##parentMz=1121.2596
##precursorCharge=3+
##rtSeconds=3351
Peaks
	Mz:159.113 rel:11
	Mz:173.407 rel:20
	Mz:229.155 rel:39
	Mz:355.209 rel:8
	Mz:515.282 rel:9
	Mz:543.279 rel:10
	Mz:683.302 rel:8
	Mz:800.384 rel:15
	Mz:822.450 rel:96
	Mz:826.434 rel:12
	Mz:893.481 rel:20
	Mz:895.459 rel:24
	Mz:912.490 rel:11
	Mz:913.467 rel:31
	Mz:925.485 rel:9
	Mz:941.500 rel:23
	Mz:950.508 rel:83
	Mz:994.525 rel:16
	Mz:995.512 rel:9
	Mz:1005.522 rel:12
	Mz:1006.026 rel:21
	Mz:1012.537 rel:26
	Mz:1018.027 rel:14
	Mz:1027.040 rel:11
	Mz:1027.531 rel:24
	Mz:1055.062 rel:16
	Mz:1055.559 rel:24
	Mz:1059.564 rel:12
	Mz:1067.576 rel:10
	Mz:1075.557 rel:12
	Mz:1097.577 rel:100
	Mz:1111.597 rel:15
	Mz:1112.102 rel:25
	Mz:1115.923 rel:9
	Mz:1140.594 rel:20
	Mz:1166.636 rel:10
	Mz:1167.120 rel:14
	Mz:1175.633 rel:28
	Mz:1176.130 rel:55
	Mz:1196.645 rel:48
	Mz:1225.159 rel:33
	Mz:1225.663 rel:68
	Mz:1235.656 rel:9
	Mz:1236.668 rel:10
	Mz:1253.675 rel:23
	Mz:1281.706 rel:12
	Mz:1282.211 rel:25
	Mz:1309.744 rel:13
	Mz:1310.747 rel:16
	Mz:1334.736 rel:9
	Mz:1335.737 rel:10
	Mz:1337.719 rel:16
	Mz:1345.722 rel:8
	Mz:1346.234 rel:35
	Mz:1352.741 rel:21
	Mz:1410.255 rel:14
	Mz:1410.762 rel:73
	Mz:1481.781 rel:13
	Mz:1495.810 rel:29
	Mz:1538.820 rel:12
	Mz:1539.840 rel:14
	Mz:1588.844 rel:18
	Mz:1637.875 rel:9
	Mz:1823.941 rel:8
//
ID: SVGEGLEQLVQLVEGADVQTLVFGAPGVVDHAK
Confidence: secure, 99%
PTMs: none
Molecular formula: C149H241N39O49
Precursor error: +0.1 ppm
Protein's organism: Ferrimicrobium acidiphilum
Neutral mass: 3360.757 Da
Ion assignments: y3 355.209 | y8 822.450 | y9 893.481 | y10 950.508 | y11 1097.577 | y12 1196.645 | y13 1309.744 | y14 1410.762 | y18 2+ 912.490 | y20 2+ 1005.522 | y21 2+ 1055.062 | y22 2+ 1111.597 | y23 2+ 1175.633 | y24 2+ 1225.159 | y25 2+ 1281.706 | y26 2+ 1345.722 | y27 2+ 1410.255 | b6 543.279 | b8 800.384 | b9 913.467 | b10 1012.537 | b11 1140.594 | b12 1253.675 | b13 1352.741 | b14 1481.781 | b15 1538.820 | b18 1823.941 | y23-NH3 2+ 1167.120 | b9-H2O 895.459 | b10-H2O 994.525 | b10-NH3 995.512 | b12-H2O 1235.656 | b13-H2O 1334.736 | a2 159.113 | a6 515.282 | y20 2+ iso1 1006.026 | y21 2+ iso1 1055.559 | y22 2+ iso1 1112.102 | y23 2+ iso1 1176.130 | y24 2+ iso1 1225.663 | b12-H2O iso1 1236.668 | y25 2+ iso1 1282.211 | y13 iso1 1310.747 | b13-H2O iso1 1335.737

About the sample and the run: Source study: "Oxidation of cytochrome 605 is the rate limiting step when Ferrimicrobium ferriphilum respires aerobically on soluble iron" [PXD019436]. Organism of origin: Ferrimicrobium acidiphilum DSM 19497. The sample: strain: DSM 19497; material: cells. Proteins were cut into peptides with trypsin. Fragmentation was carried out by HCD, with Orbitrap Fusion as the instrument.